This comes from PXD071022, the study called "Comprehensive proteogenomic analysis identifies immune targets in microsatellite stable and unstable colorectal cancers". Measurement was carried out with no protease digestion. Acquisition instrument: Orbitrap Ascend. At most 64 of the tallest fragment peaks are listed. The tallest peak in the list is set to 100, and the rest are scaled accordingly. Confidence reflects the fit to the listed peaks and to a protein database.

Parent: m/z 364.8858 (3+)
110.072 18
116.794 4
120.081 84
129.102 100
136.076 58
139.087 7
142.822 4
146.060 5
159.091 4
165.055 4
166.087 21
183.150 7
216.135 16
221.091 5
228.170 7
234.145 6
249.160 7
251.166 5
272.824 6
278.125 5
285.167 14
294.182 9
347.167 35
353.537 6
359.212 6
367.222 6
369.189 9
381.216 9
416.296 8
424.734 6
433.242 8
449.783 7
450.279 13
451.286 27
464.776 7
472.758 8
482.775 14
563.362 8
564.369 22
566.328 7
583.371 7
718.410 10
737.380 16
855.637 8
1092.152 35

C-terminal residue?
Phenylalanine, symbol F.

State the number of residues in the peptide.
It contains 9 residues.

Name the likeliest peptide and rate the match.
KVKIQDSKF
Posterior probability: 99%

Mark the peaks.
imm(F)	120.081
y1	166.087
y6	737.380
y8^2	482.775
y2	294.182
y6^2	369.189
y3	381.216
y7^2	433.242
b2	228.170
y7-NH3^2	424.734
precursor-NH3^3	359.212

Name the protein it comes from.
Phosphoinositide 3-kinase regulatory subunit 6 (PIK3R6, Q5UE93), residues 562 to 570.